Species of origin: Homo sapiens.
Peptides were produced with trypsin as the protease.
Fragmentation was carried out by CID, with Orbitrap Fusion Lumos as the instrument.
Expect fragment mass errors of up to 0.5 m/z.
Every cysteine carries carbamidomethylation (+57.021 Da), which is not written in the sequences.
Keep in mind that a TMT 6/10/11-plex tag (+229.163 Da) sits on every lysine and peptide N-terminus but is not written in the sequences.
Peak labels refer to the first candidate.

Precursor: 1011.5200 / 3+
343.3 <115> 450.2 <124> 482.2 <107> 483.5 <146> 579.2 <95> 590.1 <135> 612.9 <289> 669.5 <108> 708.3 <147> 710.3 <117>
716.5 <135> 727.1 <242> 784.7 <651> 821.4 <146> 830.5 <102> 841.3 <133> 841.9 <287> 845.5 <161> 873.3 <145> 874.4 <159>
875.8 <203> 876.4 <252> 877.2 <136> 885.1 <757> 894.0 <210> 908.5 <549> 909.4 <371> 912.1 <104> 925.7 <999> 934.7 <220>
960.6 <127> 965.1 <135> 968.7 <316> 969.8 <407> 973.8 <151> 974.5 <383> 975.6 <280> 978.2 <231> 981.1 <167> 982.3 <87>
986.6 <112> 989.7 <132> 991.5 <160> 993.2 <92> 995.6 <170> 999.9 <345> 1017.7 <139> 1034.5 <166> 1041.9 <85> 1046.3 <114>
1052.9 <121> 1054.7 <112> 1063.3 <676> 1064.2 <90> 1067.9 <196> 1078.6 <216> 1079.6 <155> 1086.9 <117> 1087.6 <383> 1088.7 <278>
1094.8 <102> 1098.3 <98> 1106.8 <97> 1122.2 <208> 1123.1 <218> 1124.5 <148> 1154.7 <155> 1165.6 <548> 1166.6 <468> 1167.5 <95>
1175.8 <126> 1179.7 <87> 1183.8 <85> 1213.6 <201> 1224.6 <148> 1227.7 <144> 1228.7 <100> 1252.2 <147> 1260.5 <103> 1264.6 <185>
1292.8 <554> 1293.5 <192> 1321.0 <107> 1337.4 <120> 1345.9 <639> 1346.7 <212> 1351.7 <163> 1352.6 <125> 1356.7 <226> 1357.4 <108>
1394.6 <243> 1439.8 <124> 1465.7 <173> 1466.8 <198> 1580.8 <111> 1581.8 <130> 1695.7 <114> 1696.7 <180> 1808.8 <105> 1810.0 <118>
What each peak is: 450.2 (y4), 579.2 (y5), 708.3 (y6), 821.4 (y7), 908.5 (y8), 1078.6 (y10), 1165.6 (y11), 1264.6 (y12), 1351.7 (y13), 1465.7 (y14), 1580.8 (y15), 1695.7 (y16), 1808.8 (y17), 973.8 (y18^2+), 1094.8 (y20^2+), 1345.9 (y24^2+), 343.3 (b1), 716.5 (b4), 845.5 (b5), 974.5 (b6), 1087.6 (b7), 1224.6 (b8), 612.9 (b8^2+), 669.5 (b9^2+), 727.1 (b10^2+), 784.7 (b11^2+), 841.9 (b12^2+), 885.1 (b13^2+), 934.7 (b14^2+), 978.2 (b15^2+), 1063.3 (b17^2+), 1106.8 (b18^2+), 1227.7 (b20^2+), 1321.0 (b22^2+), 1356.7 (b23^2+), 925.7 (b14-18^2+), 909.4 (y8 isotope), 975.6 (b6 isotope), 1079.6 (y10 isotope), 1088.7 (b7 isotope), 1166.6 (y11 isotope), 1352.6 (y13 isotope), 1466.8 (y14 isotope), 1581.8 (y15 isotope), 1810.0 (y17 isotope)
Matches:
#1 IPYLEELHLDDNSVSAVSIEEGAFR (confident, 99%)
PTMs: only the fixed ones; Chemical formula: C132[13C]4H211N32[15N]O45; Mass error: +1.3 ppm; Explained intensity: 58%; Bond coverage: 20 of 24; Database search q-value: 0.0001; Source protein: Leucine-rich repeat transmembrane protein FLRT3 (FLRT3, Q9NZU0); Location: 127-151; Measured neutral mass: 3031.538 Da; Stretches of unproven order: P2-L4, A16-V17, F24-R25